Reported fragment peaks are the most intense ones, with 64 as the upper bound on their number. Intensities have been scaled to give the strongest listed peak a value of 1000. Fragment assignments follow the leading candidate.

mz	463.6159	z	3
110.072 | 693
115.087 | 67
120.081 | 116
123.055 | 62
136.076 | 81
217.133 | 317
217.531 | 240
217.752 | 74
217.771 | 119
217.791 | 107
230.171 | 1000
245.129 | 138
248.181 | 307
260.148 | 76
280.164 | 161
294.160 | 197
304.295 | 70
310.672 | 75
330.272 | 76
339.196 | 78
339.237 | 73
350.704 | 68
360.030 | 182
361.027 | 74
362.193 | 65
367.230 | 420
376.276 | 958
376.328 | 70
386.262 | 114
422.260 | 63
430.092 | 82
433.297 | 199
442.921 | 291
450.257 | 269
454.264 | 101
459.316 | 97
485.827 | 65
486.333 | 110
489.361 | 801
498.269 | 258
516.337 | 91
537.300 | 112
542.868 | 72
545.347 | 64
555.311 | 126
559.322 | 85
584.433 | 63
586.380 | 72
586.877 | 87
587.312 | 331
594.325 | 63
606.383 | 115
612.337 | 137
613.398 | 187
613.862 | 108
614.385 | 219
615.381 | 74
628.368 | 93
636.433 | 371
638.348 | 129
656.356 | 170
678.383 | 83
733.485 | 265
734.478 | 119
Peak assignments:
imm. H: 110.072
imm. F: 120.081
tag ion: 230.171
a1+: 339.237
b1+: 367.230
y1+: 376.276
b2+: 454.264
y2+: 489.361
b3-H2O+: 537.300
b3+: 555.311
a4+: 628.368
y3+: 636.433
b4-H2O+: 638.348
b4+: 656.356
y4+: 733.485
Assignment: [TMT6plex]-HSTTPFLK[TMT6plex] 99%
Modified residues: a TMT 6/10/11-plex tag on the N-terminus and a TMT 6/10/11-plex tag on K8
Theoretical neutral mass: 1387.8229 Da
Precursor error: +2.1 ppm
Intensity explained: 47%
Source protein: Asparagine synthetase [glutamine-hydrolyzing] (Asns, P49088)
Location: 169-176

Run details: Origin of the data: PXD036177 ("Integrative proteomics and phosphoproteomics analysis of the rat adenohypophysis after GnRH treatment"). Sample source (organism): Rattus norvegicus. Experimental condition: material: adenohypophysis; multiplexed conditions: negative control and GnRH (gonadorelin) treated. Proteins were digested with trypsin. MS2 spectra: HCD, acquired on Q Exactive HF.